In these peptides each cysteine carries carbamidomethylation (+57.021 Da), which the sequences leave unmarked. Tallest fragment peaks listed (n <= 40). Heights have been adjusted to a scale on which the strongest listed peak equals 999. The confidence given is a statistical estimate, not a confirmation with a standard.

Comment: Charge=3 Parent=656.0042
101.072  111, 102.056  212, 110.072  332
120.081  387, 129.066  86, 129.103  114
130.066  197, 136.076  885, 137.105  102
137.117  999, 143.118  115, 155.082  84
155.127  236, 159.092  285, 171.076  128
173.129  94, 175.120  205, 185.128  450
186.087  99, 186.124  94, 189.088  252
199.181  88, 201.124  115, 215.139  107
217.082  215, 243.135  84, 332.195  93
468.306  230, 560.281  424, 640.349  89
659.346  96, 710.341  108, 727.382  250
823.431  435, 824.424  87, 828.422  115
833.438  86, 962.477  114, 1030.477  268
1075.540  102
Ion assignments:
y1 +K[Label:13C(6)15N(2)]: 155.127
y3 +FR[Label:13C(6)15N(4)]: 468.306
y5 +GD: 640.349
y6 +S: 727.382
y7 +T: 828.422
y9 +SD: 1030.477
b2 +TD: 217.082
b6: 710.341
b7 +I: 823.431
y1-H2O: 137.117
a2: 189.088
imm. E: 102.056
imm. F: 120.081
Sequence: TDLEK[Label:13C(6)15N(2)]DIISDTSGDFR[Label:13C(6)15N(4)]K[Label:13C(6)15N(2)] - almost certain
Mods: a heavy SILAC label on K5, a heavy SILAC label on R16 and a heavy SILAC label on K17 | Chemical formula: C64[13C]18H134N14[15N]8O32 | Cleavages seen: 9 of 16 | Order not fixed by the main ion series: T1-D2, L3-D6, S9-D10, G13-D14, F15-R16

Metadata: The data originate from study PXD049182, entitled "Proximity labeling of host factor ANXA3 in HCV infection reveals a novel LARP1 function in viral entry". Experimental condition: organism: Homo sapiens; hepatitis C virus; strain: Huh7.5; material: cell lysate streptavidin pull-down; extract: biotinylated proteins, streptavidin enrichment, in-gel trypsin digest. The protease here was trypsin. Note that the data were acquired on Q Exactive with HCD fragmentation.